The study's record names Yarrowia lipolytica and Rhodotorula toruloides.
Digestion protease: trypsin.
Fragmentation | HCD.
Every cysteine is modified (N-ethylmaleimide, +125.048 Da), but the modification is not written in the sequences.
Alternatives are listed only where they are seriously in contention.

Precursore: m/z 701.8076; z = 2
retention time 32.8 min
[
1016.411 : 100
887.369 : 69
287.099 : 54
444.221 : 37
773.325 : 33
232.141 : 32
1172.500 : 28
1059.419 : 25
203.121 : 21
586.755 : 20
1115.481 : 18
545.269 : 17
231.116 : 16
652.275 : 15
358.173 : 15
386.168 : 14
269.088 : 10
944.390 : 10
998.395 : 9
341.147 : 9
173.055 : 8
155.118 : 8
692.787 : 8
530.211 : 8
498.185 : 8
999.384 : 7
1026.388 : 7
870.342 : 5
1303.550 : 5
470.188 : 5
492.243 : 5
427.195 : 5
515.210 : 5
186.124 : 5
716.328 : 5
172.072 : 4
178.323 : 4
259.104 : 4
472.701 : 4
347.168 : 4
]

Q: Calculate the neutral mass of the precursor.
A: Take the m/z, subtract 1.00728, multiply what remains by 2, and you get 1401.601 Da.

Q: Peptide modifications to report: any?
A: No.

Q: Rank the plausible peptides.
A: VMIDCSHGNSSK
Confidence: 0.99
Other contenders: n/a

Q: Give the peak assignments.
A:
ion	m/z
a2	203.121
b2	231.116
int GNS	259.104
y8++	472.701
y5	492.243
y9++	530.211
y10++	586.755
y11++	652.275
y7	716.328
y8	944.390
y9	1059.419
y10	1172.500
y11	1303.550
Likely interfering peptide: DGNVENCTPDGR/2 at m/z 701.29, with b2 173.055, y2 232.141, b3 287.099, y3 347.168, b4 386.168, y4 444.221, b5 515.210, y5 545.269, y6 773.325, y7 887.369, y8 1016.411, y9 1115.481